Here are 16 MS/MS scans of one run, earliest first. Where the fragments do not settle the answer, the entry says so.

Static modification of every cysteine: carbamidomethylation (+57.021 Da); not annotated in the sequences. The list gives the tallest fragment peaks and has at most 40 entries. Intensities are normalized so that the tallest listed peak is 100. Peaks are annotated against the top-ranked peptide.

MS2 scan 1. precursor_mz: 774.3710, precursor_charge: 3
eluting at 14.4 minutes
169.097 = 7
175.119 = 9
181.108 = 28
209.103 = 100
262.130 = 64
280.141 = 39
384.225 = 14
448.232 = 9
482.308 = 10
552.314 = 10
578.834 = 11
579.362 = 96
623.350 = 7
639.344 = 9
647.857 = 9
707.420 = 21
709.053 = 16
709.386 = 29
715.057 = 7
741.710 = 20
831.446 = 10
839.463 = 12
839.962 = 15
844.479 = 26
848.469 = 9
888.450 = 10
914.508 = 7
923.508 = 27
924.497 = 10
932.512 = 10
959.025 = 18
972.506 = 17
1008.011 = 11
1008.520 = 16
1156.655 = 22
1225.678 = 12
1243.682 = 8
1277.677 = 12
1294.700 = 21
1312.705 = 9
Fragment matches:
mz,ion
169.097,internal-AP
175.119,y_1+
181.108,a_2+
209.103,b_2+
262.130,b_3-H2O+
280.141,b_3+
448.232,b_5+
482.308,y_4+
578.834,y_10++
579.362,y_5+
707.420,y_6+
741.710,prec-H3PO4+++
844.479,y_7+
888.450,y_16-H3PO4++
972.506,y_18-H3PO4++
1008.011,y_19-H3PO4++
1008.520,y_19-H3PO4++ iso1
1156.655,y_10+
1225.678,y_11-H3PO4+
1312.705,y_12-H3PO4+
Peptide candidates: {"HAAPAPS(+79.97)AKSS(+79.97)PSKHQPPPIR": "possible", "HAAPAPSAKS(+79.97)S(+79.97)PSKHQPPPIR": "unlikely", "HAAPAPS(+79.97)AKS(+79.97)SPSKHQPPPIR": "unlikely"}
Localization is not certain.
Protein match: Dihydropyrimidinase-related protein 1 (Crmp1, P97427) | Position in protein: 512-532 | Measured neutral mass: 2320.091 Da

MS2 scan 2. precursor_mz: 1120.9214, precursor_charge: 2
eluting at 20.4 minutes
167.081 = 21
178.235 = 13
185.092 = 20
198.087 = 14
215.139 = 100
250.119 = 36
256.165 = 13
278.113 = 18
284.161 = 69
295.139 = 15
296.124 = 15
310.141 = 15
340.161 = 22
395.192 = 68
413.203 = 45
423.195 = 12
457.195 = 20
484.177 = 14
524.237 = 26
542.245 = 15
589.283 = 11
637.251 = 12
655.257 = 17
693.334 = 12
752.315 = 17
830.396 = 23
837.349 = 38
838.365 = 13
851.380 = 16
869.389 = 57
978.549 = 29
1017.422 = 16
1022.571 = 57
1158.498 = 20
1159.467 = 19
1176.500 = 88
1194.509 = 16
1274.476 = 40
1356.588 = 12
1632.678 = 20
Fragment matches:
mz,ion
215.139,y_2+
284.161,y_3-H3PO4+
340.161,b_4-H3PO4+
413.203,y_4-H3PO4+
457.195,internal-PTEE
542.245,y_5-H3PO4+
693.334,b_7-H3PO4+
752.315,b_15-H3PO4++
830.396,b_8-H3PO4+
869.389,y_8-H3PO4+
1159.467,b_11+
1176.500,b_12-H3PO4+
1274.476,b_12+
1632.678,b_16-H3PO4+
Peptide candidates: {"AAQS(+79.97)PQQHSSGDPTEEES(+79.97)PV": "probable"}
PTMs: phosphorylation on S4 and phosphorylation on S18 | Bond coverage: 3 of 19 | Protein match: Monocarboxylate transporter 1 (Slc16a1, P53986) | Position in protein: 474-493 | Measured neutral mass: 2239.828 Da

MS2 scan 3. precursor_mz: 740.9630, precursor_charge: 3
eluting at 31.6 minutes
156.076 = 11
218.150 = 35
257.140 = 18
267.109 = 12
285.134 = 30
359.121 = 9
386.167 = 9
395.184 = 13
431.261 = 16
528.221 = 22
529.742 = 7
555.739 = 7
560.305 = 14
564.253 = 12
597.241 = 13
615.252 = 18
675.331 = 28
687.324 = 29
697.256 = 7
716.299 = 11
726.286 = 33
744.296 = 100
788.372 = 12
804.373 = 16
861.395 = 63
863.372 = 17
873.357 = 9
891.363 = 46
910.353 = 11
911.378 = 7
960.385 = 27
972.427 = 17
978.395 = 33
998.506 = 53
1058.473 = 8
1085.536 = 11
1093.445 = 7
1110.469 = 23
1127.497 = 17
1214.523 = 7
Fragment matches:
mz,ion
218.150,y_2+
257.140,a_2+
285.134,b_2+
359.121,internal-DEN
395.184,b_3-H2O+
431.261,y_4+
528.221,b_4+
529.742,y_10-H3PO4++
560.305,y_5+
597.241,b_5-H2O+
615.252,b_5+
675.331,y_6+
716.299,a_6+
726.286,b_6-H2O+
744.296,b_6+
804.373,y_7+
861.395,y_8+
863.372,a_7+
873.357,b_7-H2O+
891.363,b_7+
960.385,b_8-H2O+
972.427,y_9-NH3+
978.395,b_8+
1058.473,y_10-H3PO4+
Peptide candidates: {"HFQDSEFSSS(+79.97)QGEDENVAK": "probable", "HFQDSEFSS(+79.97)SQGEDENVAK": "unlikely"}
Localization is not certain.
PTMs: phosphorylation on S10 | Bond coverage: 12 of 18 | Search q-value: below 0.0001 | Protein match: Soluble lamin-associated protein of 75 kDa (Fam169a, Q5XG69) | Position in protein: 339-357 | Measured neutral mass: 2219.867 Da

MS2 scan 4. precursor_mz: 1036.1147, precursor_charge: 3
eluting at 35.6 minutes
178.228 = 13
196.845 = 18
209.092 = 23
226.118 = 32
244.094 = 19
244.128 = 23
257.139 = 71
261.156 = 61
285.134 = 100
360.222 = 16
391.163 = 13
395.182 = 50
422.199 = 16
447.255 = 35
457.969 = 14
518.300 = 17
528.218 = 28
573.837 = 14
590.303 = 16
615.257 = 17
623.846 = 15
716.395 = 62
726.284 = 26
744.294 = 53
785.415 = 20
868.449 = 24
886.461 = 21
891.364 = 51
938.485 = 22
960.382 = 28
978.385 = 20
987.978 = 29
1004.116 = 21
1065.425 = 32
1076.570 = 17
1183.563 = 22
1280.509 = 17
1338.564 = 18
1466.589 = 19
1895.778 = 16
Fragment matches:
mz,ion
244.094,internal-QD
244.128,y_2-NH3+
257.139,a_2+
261.156,y_2+
285.134,b_2+
360.222,y_3+
391.163,internal-FQD
395.182,b_3-H2O+
447.255,y_4+
518.300,y_5+
528.218,b_4+
615.257,b_5+
716.395,y_7+
726.284,b_6-H2O+
744.294,b_6+
785.415,y_8-H3PO4+
886.461,y_9-H3PO4+
891.364,b_7+
960.382,b_8-H2O+
978.385,b_8+
1065.425,b_9+
1183.563,y_11+
1280.509,b_11+
1338.564,y_25-H2O++
1466.589,b_13+
Peptide candidates: {"HFQDSEFSSSQGEDENVAKTS(+79.97)PTASVNK": "confident"}
PTMs: phosphorylation on S21 | Bond coverage: 15 of 27 | Protein match: Soluble lamin-associated protein of 75 kDa (Fam169a, Q5XG69) | Position in protein: 339-366 | Measured neutral mass: 3105.322 Da

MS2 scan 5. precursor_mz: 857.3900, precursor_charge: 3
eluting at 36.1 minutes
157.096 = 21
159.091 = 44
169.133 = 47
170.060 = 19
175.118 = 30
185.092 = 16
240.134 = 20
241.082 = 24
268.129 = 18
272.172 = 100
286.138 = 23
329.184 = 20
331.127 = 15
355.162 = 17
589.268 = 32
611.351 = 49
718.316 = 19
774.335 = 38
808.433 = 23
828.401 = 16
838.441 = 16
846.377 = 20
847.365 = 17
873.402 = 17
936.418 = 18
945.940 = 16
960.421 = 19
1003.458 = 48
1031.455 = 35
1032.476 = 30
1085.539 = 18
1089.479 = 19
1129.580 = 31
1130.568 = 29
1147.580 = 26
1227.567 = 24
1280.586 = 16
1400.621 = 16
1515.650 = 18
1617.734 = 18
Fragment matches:
mz,ion
157.096,a_2+
175.118,y_1+
185.092,b_2+
268.129,b_3-H2O+
272.172,y_2+
286.138,b_3+
329.184,internal-SAVA
331.127,internal-SQD
355.162,b_4-H2O+
611.351,y_5+
774.335,b_8+
838.441,y_8-H3PO4+
846.377,b_18++
873.402,b_9+
936.418,y_8+
1129.580,y_11-H3PO4+
1227.567,y_11+
1280.586,y_12-H2O+
1617.734,b_17-NH3+
Peptide candidates: {"SPTSQDSAVAAQEAPGHGTS(+79.97)PLEPR": "probable", "SPTSQDSAVAAQEAPGHGT(+79.97)SPLEPR": "unlikely"}
Localization is not certain.
PTMs: phosphorylation on S20 | Bond coverage: 10 of 24 | Protein match: Lateral signaling target protein 2 homolog (Zfyve28, Q6ZPK7) | Position in protein: 519-543 | Measured neutral mass: 2569.148 Da

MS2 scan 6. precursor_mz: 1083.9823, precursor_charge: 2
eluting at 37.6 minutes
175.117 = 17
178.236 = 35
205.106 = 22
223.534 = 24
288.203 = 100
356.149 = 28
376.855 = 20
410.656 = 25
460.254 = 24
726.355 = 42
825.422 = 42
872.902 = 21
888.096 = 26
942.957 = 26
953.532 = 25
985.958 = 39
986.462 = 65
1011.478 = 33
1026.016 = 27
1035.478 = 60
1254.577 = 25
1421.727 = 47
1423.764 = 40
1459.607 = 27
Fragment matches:
mz,ion
175.117,y_1+
288.203,y_2+
460.254,y_4+
726.355,y_6+
825.422,y_7+
953.532,y_8+
1421.727,y_12+
Peptide candidates: {"S(+79.97)SSDTSTPEELKVHEGDLR": "unlikely", "SSS(+79.97)DTSTPEELKVHEGDLR": "unlikely", "SS(+79.97)SDTSTPEELKVHEGDLR": "unlikely", "SSSDTST(+79.97)PEELKVHEGDLR": "unlikely"}
Localization is not certain.
Measured neutral mass: 2165.950 Da

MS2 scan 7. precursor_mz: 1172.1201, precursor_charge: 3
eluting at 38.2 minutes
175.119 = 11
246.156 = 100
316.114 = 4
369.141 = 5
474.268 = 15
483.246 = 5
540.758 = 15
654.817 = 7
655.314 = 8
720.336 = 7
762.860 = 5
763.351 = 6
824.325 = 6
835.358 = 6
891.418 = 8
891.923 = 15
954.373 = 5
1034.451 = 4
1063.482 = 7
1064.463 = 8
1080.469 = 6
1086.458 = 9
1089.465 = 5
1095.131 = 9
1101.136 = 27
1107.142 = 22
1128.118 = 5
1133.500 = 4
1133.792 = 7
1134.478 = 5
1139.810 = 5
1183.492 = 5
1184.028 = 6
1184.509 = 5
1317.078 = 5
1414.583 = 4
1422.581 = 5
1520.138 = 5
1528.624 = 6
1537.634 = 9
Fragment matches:
mz,ion
175.119,y_1+
246.156,y_2+
316.114,b_3+
369.141,b_4-H2O+
474.268,y_4+
483.246,y_8++
540.758,y_9++
654.817,y_11++
655.314,y_11++ iso1
762.860,y_13++
824.325,b_9+
891.418,y_15++
891.923,y_15++ iso1
1063.482,y_9-NH3+
1528.624,b_28-H3PO4++
Peptide candidates: {"EGEAAGGDHETES(+79.97)TS(+79.97)DKETDIDDRYGDLDAR": "unlikely", "EGEAAGGDHET(+79.97)ES(+79.97)TSDKETDIDDRYGDLDAR": "unlikely", "EGEAAGGDHET(+79.97)ESTS(+79.97)DKETDIDDRYGDLDAR": "unlikely", "EGEAAGGDHETES(+79.97)T(+79.97)SDKETDIDDRYGDLDAR": "unlikely"}
Localization is not certain.
Measured neutral mass: 3513.338 Da

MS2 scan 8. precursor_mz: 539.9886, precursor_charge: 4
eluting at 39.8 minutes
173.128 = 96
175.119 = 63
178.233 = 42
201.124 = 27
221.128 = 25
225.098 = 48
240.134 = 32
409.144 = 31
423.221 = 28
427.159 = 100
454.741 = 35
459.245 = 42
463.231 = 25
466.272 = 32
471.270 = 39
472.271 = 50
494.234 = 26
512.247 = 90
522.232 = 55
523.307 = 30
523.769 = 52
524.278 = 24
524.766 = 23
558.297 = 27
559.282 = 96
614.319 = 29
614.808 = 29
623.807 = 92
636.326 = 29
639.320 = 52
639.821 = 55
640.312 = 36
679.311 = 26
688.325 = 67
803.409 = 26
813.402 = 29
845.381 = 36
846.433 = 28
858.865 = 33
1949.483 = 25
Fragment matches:
mz,ion
173.128,a_2+
175.119,y_1+
201.124,b_2+
459.245,y_7++
523.769,y_8++
559.282,y_9++
614.808,y_10-H2O++
623.807,y_10++
679.311,y_11-H2O++
688.325,y_11++
Peptide candidates: {"SLAVS(+79.97)DEEEAEEEAEKRR": "probable"}
PTMs: phosphorylation on S5 | Bond coverage: 7 of 17 | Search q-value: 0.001 | Protein match: ATPase MORC2A (Morc2a, Q69ZX6) | Position in protein: 737-754 | Measured neutral mass: 2155.925 Da

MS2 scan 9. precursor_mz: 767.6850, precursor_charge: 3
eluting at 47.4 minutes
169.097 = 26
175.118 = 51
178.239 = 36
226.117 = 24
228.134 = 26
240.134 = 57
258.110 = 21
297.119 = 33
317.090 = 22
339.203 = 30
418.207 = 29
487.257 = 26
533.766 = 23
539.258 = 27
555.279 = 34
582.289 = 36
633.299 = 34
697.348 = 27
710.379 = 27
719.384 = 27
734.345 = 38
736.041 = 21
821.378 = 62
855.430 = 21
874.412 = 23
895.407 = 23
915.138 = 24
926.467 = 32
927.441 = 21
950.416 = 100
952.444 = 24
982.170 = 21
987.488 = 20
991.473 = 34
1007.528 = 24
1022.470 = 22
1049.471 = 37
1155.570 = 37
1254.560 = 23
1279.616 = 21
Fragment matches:
mz,ion
175.118,y_1+
228.134,internal-GAV
258.110,internal-AEG
418.207,y_4+
633.299,y_6+
734.345,y_7+
821.378,y_8+
855.430,b_9-NH3+
926.467,b_10-NH3+
950.416,y_9+
1049.471,y_10+
Peptide candidates: {"KAEGATLSNAT(+79.97)GAVESTSQAGDR": "possible", "KAEGATLS(+79.97)NATGAVESTSQAGDR": "unlikely", "KAEGAT(+79.97)LSNATGAVESTSQAGDR": "unlikely"}
Localization is not certain.
Protein match: Protein kinase C and casein kinase substrate in neurons protein 1 (Pacsin1, Q61644) | Position in protein: 319-341 | Measured neutral mass: 2300.033 Da

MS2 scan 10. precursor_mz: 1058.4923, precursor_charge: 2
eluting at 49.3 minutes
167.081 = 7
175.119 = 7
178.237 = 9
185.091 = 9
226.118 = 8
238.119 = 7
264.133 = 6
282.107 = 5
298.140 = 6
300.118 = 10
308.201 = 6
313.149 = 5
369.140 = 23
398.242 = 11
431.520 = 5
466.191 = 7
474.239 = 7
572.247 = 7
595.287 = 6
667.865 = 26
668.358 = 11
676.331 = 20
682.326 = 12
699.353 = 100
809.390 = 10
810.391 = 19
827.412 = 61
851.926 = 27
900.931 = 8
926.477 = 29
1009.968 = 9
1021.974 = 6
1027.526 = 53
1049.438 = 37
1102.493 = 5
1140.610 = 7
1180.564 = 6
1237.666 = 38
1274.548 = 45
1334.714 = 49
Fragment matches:
mz,ion
167.081,internal-PS-H2O
175.119,y_1+
185.091,internal-PS
226.118,internal-QP
282.107,internal-PSD-H2O
298.140,b_3-H2O+
300.118,internal-PSD
474.239,y_4+
667.865,y_12++
682.326,y_6-NH3+
699.353,y_6+
810.391,y_7-NH3+
827.412,y_7+
851.926,y_16-H3PO4++
926.477,y_8+
1027.526,y_9+
1140.610,y_10+
1237.666,y_11+
1334.714,y_12+
Peptide candidates: {"DSLPSDS(+79.97)PPITVQPQANNR": "likely", "DSLPS(+79.97)DSPPITVQPQANNR": "unlikely"}
Localization is not certain.
Protein match: Late secretory pathway protein AVL9 homolog (Avl9, Q80U56) | Position in protein: 362-380 | Measured neutral mass: 2114.970 Da

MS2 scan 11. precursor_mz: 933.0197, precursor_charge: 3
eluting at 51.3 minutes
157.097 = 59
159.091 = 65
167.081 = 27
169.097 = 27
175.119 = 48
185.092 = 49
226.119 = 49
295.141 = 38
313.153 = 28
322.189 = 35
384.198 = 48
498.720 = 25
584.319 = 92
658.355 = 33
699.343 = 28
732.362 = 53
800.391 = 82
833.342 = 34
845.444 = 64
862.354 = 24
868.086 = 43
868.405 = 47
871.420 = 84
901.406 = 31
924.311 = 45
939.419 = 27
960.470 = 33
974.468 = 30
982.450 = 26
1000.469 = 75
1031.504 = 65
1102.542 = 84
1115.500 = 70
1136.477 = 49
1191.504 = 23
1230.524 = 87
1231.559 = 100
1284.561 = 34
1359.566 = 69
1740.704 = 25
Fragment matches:
mz,ion
157.097,a_2+
167.081,b_2-H2O+
175.119,y_1+
185.092,b_2+
226.119,internal-PQ
295.141,b_3-H2O+
313.153,b_3+
322.189,y_2+
584.319,y_4+
699.343,y_5+
800.391,y_6+
871.420,y_7+
982.450,y_8-H2O+
1000.469,y_8+
1115.500,y_9+
1230.524,y_10+
1359.566,y_11+
Peptide candidates: {"SPQGSS(+79.97)ES(+79.97)TSSDKEDDEATDYVFR": "unlikely", "SPQGS(+79.97)S(+79.97)ESTSSDKEDDEATDYVFR": "unlikely", "SPQGS(+79.97)SES(+79.97)TSSDKEDDEATDYVFR": "unlikely", "SPQGSS(+79.97)ESTS(+79.97)SDKEDDEATDYVFR": "unlikely"}
Localization is not certain.
Measured neutral mass: 2796.037 Da

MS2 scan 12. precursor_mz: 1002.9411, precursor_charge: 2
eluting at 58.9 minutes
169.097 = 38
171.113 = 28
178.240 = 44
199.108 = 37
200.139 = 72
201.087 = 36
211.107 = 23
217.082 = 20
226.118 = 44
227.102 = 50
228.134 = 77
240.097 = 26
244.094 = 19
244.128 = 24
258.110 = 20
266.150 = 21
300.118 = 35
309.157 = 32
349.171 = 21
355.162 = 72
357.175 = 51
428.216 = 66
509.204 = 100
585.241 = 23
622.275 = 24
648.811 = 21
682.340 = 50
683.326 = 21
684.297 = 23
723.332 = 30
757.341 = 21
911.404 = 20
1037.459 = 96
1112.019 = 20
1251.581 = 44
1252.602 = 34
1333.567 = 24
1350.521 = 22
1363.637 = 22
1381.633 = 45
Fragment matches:
mz,ion
171.113,internal-AV
200.139,a_2+
201.087,internal-EA
211.107,b_2-NH3+
228.134,b_2+
244.128,y_2-H2O+
349.171,y_3+
357.175,b_3+
428.216,b_4+
509.204,y_4+
622.275,y_5+
723.332,y_6+
911.404,y_8+
1037.459,y_10-H3PO4+
1251.581,y_12-H3PO4+
Peptide candidates: {"NLEAVETLGS(+79.97)TSTICSDK": "likely", "NLEAVETLGSTS(+79.97)TICSDK": "unlikely"}
Localization is not certain.
Measured neutral mass: 2003.868 Da

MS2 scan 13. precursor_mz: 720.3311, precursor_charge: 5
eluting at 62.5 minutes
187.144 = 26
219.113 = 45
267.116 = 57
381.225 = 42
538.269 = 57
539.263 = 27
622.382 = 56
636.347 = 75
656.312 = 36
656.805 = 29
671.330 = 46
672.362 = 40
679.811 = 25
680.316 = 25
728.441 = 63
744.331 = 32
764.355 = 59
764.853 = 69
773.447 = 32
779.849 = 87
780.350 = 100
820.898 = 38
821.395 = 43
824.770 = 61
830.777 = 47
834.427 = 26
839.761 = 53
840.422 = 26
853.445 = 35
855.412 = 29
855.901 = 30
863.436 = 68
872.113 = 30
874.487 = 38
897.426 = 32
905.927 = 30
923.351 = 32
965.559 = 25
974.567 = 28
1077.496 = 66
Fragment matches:
mz,ion
381.225,y_3+
636.347,y_6+
679.811,y_13++
680.316,y_13++ iso1
744.331,y_14++
764.355,b_13-H3PO4++
764.853,b_13-H3PO4++ iso1
779.849,y_15++
780.350,y_15++ iso1
820.898,b_14-H3PO4++
821.395,b_14-H3PO4++ iso1
1077.496,y_10+
Peptide candidates: {"FRT(+79.97)PSELHNDNFSLSTIAEGSHPNDDPSAPHK": "possible", "FRTPSELHNDNFS(+79.97)LSTIAEGSHPNDDPSAPHK": "unlikely", "FRTPS(+79.97)ELHNDNFSLSTIAEGSHPNDDPSAPHK": "unlikely"}
Localization is not certain.
Protein match: Isoform 2 of Chondroitin sulfate proteoglycan 5 (Cspg5, Q71M36-2) | Position in protein: 463-494 | Measured neutral mass: 3596.619 Da

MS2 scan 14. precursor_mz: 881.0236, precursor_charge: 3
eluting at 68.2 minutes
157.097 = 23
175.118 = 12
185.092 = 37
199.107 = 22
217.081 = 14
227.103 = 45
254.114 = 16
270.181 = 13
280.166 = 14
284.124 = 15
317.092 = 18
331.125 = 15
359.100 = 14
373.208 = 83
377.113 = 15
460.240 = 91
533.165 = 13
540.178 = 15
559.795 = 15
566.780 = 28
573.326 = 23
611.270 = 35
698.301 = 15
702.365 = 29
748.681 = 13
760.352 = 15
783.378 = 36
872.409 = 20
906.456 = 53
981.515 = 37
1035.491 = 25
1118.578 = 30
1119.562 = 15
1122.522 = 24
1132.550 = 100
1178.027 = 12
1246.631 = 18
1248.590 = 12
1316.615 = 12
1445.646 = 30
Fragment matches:
mz,ion
157.097,internal-SP-CO
185.092,internal-SP
199.107,internal-PE-CO
217.081,internal-SE
227.103,internal-PE
284.124,internal-PEG
317.092,b_3-H2O+
359.100,internal-CSE-H2O
373.208,y_3+
377.113,internal-CSE
460.240,y_4+
533.165,b_5-H2O+
540.178,internal-CSEY
566.780,y_10++
573.326,y_5+
702.365,y_6+
906.456,y_8+
1035.491,y_9+
1132.550,y_10+
1445.646,y_13-H3PO4+
Peptide candidates: {"SSCSEYSPSIES(+79.97)DPEGFEISPEK": "possible", "SSCSEYS(+79.97)PSIESDPEGFEISPEK": "unlikely"}
Localization is not certain.
Measured neutral mass: 2640.049 Da
Probable co-eluting peptide: LGVEPSHDDCVSVQHVCTIVSFR, 3+, precursor 881.09. Ions: y_1+ 175.118, b_3+ 270.181, y_8+ 981.515, y_9+ 1118.578, y_10+ 1246.631

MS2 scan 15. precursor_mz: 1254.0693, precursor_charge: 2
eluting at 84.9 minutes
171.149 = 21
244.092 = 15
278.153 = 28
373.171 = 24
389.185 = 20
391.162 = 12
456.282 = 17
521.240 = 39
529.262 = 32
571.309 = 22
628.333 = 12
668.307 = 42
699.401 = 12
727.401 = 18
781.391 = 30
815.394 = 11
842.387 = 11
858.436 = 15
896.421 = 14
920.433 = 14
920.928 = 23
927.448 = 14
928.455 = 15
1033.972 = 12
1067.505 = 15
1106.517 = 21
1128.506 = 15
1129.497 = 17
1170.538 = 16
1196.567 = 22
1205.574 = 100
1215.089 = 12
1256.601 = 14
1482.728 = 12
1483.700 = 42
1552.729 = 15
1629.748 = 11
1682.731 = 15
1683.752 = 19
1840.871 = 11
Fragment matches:
mz,ion
171.149,a_2+
244.092,internal-NE
278.153,y_2+
373.171,internal-KED
389.185,y_3-H2O+
391.162,internal-FNE
456.282,b_4+
521.240,y_4+
571.309,b_5+
628.333,b_6+
668.307,y_5+
699.401,a_7+
727.401,b_7+
781.391,y_6+
858.436,b_8+
896.421,y_7+
1128.506,y_9+
1256.601,y_10+
Peptide candidates: {"VVKEDGVMS(+79.97)PEKTMDIFNEMK": "confident"}
PTMs: phosphorylation on S9 | Bond coverage: 12 of 20 | Protein match: Reticulon-4 (Rtn4, Q99P72) | Position in protein: 336-356 | Measured neutral mass: 2506.124 Da

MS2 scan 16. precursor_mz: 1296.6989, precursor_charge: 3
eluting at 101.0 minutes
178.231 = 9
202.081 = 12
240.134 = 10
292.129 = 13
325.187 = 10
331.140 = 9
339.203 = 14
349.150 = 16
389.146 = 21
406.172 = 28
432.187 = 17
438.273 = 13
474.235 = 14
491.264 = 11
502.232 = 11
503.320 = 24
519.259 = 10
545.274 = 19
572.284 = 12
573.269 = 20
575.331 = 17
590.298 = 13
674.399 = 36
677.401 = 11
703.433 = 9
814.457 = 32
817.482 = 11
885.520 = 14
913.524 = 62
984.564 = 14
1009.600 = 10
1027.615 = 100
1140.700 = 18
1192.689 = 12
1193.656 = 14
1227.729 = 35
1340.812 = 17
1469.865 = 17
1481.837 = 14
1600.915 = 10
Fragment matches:
mz,ion
202.081,b_2+
240.134,internal-APA
292.129,internal-SFG
325.187,internal-PLN
331.140,b_3-H2O+
339.203,internal-PLQ
349.150,b_3+
389.146,b_4-NH3+
406.172,b_4+
438.273,internal-PLQV
491.264,a_5+
502.232,b_5-NH3+
503.320,y_5+
519.259,b_5+
572.284,b_6-H2O+
573.269,b_6-NH3+
575.331,internal-PLQVH
590.298,b_6+
674.399,internal-PLQVHV
703.433,y_7+
817.482,y_8+
913.524,y_9-NH3+
1009.600,y_10-H2O+
1027.615,y_10+
1140.700,y_11+
1193.656,y_22++
1227.729,y_12+
1340.812,y_13+
1469.865,y_14+
1600.915,y_31-H3PO4++
Peptide candidates: {"NSFGLAPAAPLQVHVPLS(+79.97)PNQTVEISLPLNTVGSVLK": "likely", "NSFGLAPAAPLQVHVPLSPNQT(+79.97)VEISLPLNTVGSVLK": "unlikely"}
Localization is not certain.
Protein match: AP-1 complex subunit beta-1 (Ap1b1, O35643) | Position in protein: 766-802 | Measured neutral mass: 3887.075 Da

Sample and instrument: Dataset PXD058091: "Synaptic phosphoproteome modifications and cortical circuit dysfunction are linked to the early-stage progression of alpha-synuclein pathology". This one is from Mus musculus. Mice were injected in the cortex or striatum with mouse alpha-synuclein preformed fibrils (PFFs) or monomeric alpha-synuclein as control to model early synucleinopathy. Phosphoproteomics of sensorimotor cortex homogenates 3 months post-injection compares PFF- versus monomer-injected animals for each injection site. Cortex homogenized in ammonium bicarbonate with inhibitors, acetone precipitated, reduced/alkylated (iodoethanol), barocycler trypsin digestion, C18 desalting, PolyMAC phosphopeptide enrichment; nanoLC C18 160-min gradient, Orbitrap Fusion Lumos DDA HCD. Sample conditions: strain: C57; material: sensorimotor cortex homogenate; treatment: alpha-synuclein preformed fibrils; time: 3 months post-injection; extract: phosphopeptide enrichment (PolyMAC). The protease used was trypsin. MS instrument: Orbitrap Fusion Lumos | fragmentation: HCD.